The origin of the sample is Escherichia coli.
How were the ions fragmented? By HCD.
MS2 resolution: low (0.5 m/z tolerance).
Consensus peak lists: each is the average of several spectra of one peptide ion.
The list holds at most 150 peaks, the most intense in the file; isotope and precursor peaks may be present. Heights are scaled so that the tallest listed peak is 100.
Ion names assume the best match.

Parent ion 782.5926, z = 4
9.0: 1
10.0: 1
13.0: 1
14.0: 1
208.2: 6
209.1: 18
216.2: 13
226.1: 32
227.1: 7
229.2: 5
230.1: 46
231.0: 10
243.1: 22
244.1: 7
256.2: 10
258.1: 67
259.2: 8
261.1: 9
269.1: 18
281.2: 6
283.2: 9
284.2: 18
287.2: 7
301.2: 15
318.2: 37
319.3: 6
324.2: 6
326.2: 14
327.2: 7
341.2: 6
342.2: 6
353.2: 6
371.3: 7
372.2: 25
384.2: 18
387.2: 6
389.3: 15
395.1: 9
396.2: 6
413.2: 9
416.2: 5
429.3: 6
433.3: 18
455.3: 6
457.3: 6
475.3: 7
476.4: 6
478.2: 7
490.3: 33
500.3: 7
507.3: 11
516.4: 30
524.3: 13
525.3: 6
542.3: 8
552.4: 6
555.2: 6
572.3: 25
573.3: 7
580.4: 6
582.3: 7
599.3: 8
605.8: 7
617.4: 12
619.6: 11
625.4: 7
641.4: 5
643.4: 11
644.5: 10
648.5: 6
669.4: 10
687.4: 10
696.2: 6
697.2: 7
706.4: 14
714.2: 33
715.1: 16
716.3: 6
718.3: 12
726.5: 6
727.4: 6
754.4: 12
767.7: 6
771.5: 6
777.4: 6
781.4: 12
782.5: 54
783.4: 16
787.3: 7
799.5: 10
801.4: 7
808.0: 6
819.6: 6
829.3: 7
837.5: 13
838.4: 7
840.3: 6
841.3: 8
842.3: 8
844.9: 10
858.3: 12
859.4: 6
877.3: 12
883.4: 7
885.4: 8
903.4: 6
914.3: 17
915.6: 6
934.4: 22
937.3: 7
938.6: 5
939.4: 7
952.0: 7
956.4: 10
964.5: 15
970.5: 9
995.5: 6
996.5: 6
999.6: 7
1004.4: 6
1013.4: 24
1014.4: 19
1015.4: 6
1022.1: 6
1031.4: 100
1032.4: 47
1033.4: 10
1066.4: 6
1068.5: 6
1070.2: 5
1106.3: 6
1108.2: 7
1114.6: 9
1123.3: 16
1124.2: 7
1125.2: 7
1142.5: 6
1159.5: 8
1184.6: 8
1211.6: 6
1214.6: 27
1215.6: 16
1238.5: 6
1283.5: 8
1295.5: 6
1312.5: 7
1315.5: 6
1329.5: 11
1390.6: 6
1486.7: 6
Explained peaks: 230.1 [a2+]; 243.1 [y2-H2O+]; 258.1 [b2+]; 261.1 [y2+]; 301.2 [y3-NH3+]; 318.2 [y3+]; 372.2 [b3+]; 433.3 [y4+]; 490.3 [y5+]; 500.3 [b4+]; 516.4 [y11++]; 706.4 [y7+]; 837.5 [y17++]; 877.3 [y9+]; 883.4 [b8+]; 934.4 [y10+]; 1031.4 [y11+]; 1032.4 [y11+ iso1]; 1068.5 [b10+]; 1123.3 [y22++]; 1159.5 [y12+]; 1211.6 [b23++]; 1390.6 [y15+]
Best match: AWNQPGNN(deam)GQDRDPWGSSKPGGNSEGN(deam)GNK (85%); alternatively AWNQPGN(deam)NGQDRDPWGSSKPGGNSEGN(deam)GNK (15%)
Modifications: deamidation on N8 and deamidation on N27
Calculated mass: 3126.3412 Da
Bond coverage: 16 of 29
Order taken from the database: A1-W2, P5-N8, G9-Q10, D11-D13, P14-W15, G16-S18, G22-N23, S24-E25, N29-K30